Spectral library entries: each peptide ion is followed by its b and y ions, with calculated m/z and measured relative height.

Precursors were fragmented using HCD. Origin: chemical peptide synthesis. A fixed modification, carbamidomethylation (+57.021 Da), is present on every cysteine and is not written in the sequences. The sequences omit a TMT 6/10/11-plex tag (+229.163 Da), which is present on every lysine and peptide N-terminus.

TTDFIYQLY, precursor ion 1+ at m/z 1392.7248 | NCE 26
(331.218, 4) (b1)
(432.266, 5) (b2)
(547.292, 45) (b3)
(694.361, 40) (b4)
(807.445, 91) (b5)
(970.508, 67) (b6)
(1098.567, 100) (b7)
(1211.651, 80) (b8)

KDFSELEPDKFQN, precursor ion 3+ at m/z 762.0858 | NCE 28
(133.061, 1) (y1)
(261.119, 2) (y2)
(294.218, 2) (b1 2+)
(351.731, 33) (b2 2+)
(408.188, 2) (y3)
(425.265, 5) (b3 2+)
(468.781, 5) (b4 2+)
(489.266, 27) (y6 2+)
(533.303, 25) (b5 2+)
(553.788, 2) (y7 2+)
(589.845, 27) (b6 2+)
(654.366, 100) (b7 2+)
(702.455, 2) (b2)
(702.892, 3) (b8 2+)
(760.406, 20) (b9 2+)
(765.446, 10) (y4)
(880.473, 2) (y5)
(939.035, 2) (b10 2+)
(977.525, 29) (y6)
(1012.569, 2) (b11 2+)
(1065.598, 7) (b5)
(1106.568, 4) (y7)
(1178.682, 2) (b6)
(1219.652, 2) (y8)
(1307.725, 5) (b7)
(1582.795, 1) (y11)

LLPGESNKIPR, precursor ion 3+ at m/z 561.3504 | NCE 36
(175.119, 22) (y1)
(272.172, 35) (y2)
(343.254, 77) (b1)
(371.760, 7) (y4 2+)
(385.256, 7) (y3)
(428.782, 4) (y5 2+)
(456.338, 84) (b2)
(472.298, 100) (y6 2+)
(536.819, 3) (y7 2+)
(565.330, 3) (y8 2+)
(610.413, 7) (b4)
(613.856, 84) (y9 2+)
(649.398, 34) (b8 2+)
(670.398, 32) (y10 2+)
(705.940, 25) (b9 2+)
(739.455, 12) (b5)
(754.466, 8) (b10 2+)
(943.589, 2) (y6)

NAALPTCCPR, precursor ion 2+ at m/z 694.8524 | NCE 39
(175.119, 13) (y1)
(272.172, 31) (y2)
(344.213, 62) (b1)
(395.670, 1) (y6 2+)
(415.250, 51) (b2)
(432.202, 8) (y3)
(486.287, 100) (b3)
(592.233, 5) (y4)
(599.371, 88) (b4)
(693.281, 3) (y5)
(696.424, 1) (b5)
(790.333, 44) (y6)
(797.472, 7) (b6)
(903.418, 11) (y7)
(957.503, 4) (b7)
(974.455, 14) (y8)
(1045.492, 14) (y9)
(1117.533, 2) (b8)

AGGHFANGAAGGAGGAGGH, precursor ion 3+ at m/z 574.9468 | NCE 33
(120.081, 28) (imm(F))
(156.077, 41) (y1)
(213.098, 8) (y2)
(270.120, 20) (y3)
(276.658, 68) (b4 2+)
(341.157, 9) (y4)
(350.192, 55) (b5 2+)
(385.711, 40) (b6 2+)
(398.178, 11) (y5)
(415.250, 11) (b3)
(442.732, 35) (b7 2+)
(455.200, 24) (y6)
(471.243, 100) (b8 2+)
(506.762, 53) (b9 2+)
(526.237, 9) (y7)
(542.280, 24) (b10 2+)
(552.309, 57) (b4)
(570.791, 14) (b11 2+)
(583.258, 20) (y8)
(599.302, 18) (b12 2+)
(634.820, 9) (b13 2+)
(640.280, 48) (y9)
(663.331, 3) (b14 2+)
(691.842, 6) (b15 2+)
(699.378, 8) (b5)
(711.317, 38) (y10)
(727.360, 5) (b16 2+)
(770.415, 6) (b6)
(782.354, 14) (y11)
(784.382, 5) (b18 2+)
(839.375, 17) (y12)
(953.418, 16) (y13)
(1024.455, 10) (y14)

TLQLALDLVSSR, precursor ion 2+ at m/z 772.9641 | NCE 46
(175.119, 55) (y1)
(262.151, 13) (y2)
(331.218, 74) (b1)
(349.183, 15) (y3)
(444.302, 45) (b2)
(448.251, 13) (y4)
(561.336, 100) (y5)
(572.361, 96) (b3)
(676.362, 8) (y6)
(685.445, 48) (b4)
(756.482, 39) (b5)
(789.446, 6) (y7)
(860.484, 10) (y8)
(869.566, 6) (b6)
(973.568, 8) (y9)
(984.593, 43) (b7)
(1097.677, 3) (b8)
(1101.626, 5) (y10)
(1214.710, 6) (y11)
(1370.809, 3) (b11)

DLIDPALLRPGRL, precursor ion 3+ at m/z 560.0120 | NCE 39
(299.693, 1) (y5 2+)
(345.197, 16) (b1)
(356.235, 2) (y6 2+)
(442.277, 14) (y4)
(458.281, 19) (b2)
(496.822, 100) (y9 2+)
(571.365, 11) (b3)
(598.378, 1) (y5)
(610.877, 3) (y11 2+)
(667.419, 3) (y12 2+)
(686.392, 69) (b4)
(783.445, 1) (b5)
(854.482, 5) (b6)
(992.636, 1) (y9)

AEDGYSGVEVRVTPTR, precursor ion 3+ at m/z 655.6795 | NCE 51
(175.119, 100) (y1)
(276.167, 5) (y2)
(301.207, 38) (b1)
(365.222, 1) (y6 2+)
(373.219, 25) (y3)
(414.756, 9) (y7 2+)
(430.250, 42) (b2)
(474.267, 12) (y4)
(545.277, 72) (b3)
(557.322, 2) (y10 2+)
(573.336, 14) (y5)
(602.298, 62) (b4)
(696.852, 1) (b11 2+)
(710.881, 2) (y13 2+)
(765.362, 14) (b5)
(852.394, 8) (b6)
(909.415, 13) (b7)
(957.548, 1) (y8)
(1008.484, 2) (b8)
(1137.526, 2) (b9)